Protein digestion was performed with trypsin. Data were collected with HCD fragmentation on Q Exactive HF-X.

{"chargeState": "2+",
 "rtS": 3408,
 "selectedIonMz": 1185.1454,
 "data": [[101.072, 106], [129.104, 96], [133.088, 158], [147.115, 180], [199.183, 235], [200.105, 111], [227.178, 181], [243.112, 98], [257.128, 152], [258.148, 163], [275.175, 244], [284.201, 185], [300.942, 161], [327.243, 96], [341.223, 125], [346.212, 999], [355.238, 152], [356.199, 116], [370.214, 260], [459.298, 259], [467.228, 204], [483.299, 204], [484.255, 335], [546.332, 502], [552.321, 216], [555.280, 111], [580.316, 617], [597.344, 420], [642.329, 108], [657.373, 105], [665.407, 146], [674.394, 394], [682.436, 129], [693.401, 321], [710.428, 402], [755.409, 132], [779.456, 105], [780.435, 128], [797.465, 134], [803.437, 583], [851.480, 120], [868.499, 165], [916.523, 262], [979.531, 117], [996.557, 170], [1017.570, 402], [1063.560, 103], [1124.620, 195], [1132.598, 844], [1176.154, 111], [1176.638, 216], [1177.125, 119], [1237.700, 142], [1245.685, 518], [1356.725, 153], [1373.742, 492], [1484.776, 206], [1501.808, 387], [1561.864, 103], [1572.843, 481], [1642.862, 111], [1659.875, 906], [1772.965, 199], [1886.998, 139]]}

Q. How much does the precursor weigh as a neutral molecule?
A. Multiplying (m/z − 1.00728) by 2 gives a neutral mass of 2368.276 Da.

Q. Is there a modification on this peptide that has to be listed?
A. No modification to report.

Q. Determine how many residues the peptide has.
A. It contains 22 residues.

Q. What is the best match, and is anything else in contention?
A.
- LIGAQNLSAQQIDTLEQSIAQK (90%)

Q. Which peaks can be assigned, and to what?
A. Q immonium (101.072); y1-H2O (129.104); y1 (147.115); a2 (199.183); internal-AQ (200.105); b2 (227.178); internal-QN (243.112); internal-QQ (257.128); y2-NH3 (258.148); y2 (275.175); b3 (284.201); a4 (327.243); y3 (346.212); b4 (355.238); internal-QNL (356.199); internal-QQI (370.214); y4 (459.298); b5 (483.299); y5 (546.332); b6-NH3 (580.316); b6 (597.344); y6 (674.394); a7 (682.436); b7-NH3 (693.401); b7 (710.428); b8-H2O (779.456); b8-NH3 (780.435); b8 (797.465); y7 (803.437); b9-NH3 (851.480); b9 (868.499); y8 (916.523); b10-NH3 (979.531); b10 (996.557); y9 (1017.570); y20-NH3²⁺ (1063.560); b11 (1124.620); y10 (1132.598); parent-H2O²⁺ (1176.154); parent-NH3²⁺ (1176.638); b12 (1237.700); y11 (1245.685); y12-NH3 (1356.725); y12 (1373.742); y13-NH3 (1484.776); y13 (1501.808); y14 (1572.843); y15-NH3 (1642.862); y15 (1659.875); y16 (1772.965); y17 (1886.998)

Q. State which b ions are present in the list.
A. b2, b3, b4, b5, b6, b7, b8, b9, b10, b11 and b12.

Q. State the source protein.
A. Chromosome partition protein Smc (smc, A0AB35FXT8, Leuconostoc gelidum), residues 300 to 321.

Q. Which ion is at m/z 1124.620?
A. m/z 1124.620, ion b11, the first 11 residues (LIGAQNLSAQQ), charge 1+.

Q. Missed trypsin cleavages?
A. None were missed.